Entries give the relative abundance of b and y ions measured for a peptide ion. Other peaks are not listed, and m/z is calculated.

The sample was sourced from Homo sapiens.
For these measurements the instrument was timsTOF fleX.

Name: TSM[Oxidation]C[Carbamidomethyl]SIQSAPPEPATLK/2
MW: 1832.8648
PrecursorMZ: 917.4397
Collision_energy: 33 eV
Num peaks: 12
529.33 91 y5
696.27 80 b6
755.43 24 y7
824.33 47 b7
852.48 87 y8
911.36 31 b8
923.52 48 y9
982.40 89 b9
1010.55 100 y10
1138.61 82 y11
1305.54 47 b12
1338.73 11 y13

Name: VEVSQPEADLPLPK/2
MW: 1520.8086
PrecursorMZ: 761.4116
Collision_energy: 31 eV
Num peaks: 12
328.19 35 b3
357.25 100 y3
415.22 32 b4
543.28 93 b5
567.39 71 y5
682.41 45 y6
840.41 9 b8
955.44 52 b9
979.55 74 y9
1068.52 8 b10
1194.64 8 y11
1293.70 50 y12

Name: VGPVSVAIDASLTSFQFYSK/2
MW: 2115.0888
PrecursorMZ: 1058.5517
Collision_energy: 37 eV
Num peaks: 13
234.14 100 y2
397.21 88 y3
539.32 66 b6
544.28 80 y4
610.36 51 b7
723.44 48 b8
838.47 94 b9
906.44 48 y7
909.50 64 b10
996.54 82 b11
1007.48 59 y8
1120.57 57 y9
1210.67 74 b13

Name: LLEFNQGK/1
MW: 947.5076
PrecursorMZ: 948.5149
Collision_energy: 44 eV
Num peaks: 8
356.22 100 b3
446.24 53 y4
593.30 73 y5
617.33 77 b5
722.35 57 y6
745.39 80 b6
802.41 62 b7
835.43 69 y7

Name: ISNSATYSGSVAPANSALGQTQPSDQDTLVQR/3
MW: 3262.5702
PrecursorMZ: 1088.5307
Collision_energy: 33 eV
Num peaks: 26
402.20 17 b4
402.25 44 y3
473.24 42 b5
574.28 65 b6
579.79 82 y10++
616.38 59 y5
643.82 46 y11++
694.34 61 y12++
731.40 24 y6
737.35 29 b7
786.88 53 y14++
824.38 54 b8
843.43 70 y15++
968.43 47 b10
1061.52 39 y9
1063.53 100 y20++
1067.50 49 b11
1099.05 56 y21++
1138.54 54 b12
1158.57 44 y10
1220.61 31 y24++
1264.12 36 y25++
1345.65 39 y26++
1396.18 50 y27++
1515.74 38 y13
1575.75 11 y31++

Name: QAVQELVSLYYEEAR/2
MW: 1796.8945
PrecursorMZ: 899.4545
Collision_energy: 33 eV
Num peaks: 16
299.17 100 b3
375.20 80 y3
504.24 59 y4
556.27 55 b5
667.30 79 y5
669.36 73 b6
768.43 94 b7
830.37 51 y6
855.46 63 b8
943.45 41 y7
968.54 12 b9
1030.48 46 y8
1129.55 21 y9
1131.60 35 b10
1423.71 28 b12
1598.81 38 y13

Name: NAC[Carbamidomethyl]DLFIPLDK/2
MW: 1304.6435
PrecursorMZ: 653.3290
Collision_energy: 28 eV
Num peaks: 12
346.12 24 b3
375.22 45 y3
461.14 37 b4
472.28 100 y4
574.23 28 b5
585.36 30 y5
721.30 31 b6
732.43 68 y6
834.38 33 b7
845.51 29 y7
960.54 41 y8
1120.57 21 y9

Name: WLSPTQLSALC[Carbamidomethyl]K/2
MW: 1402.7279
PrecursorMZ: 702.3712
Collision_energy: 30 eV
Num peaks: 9
300.17 97 b2
387.20 71 b3
578.30 95 y5
691.38 51 y6
819.44 45 y7
920.49 80 y8
984.51 100 b9
1017.54 78 y9
1104.57 83 y10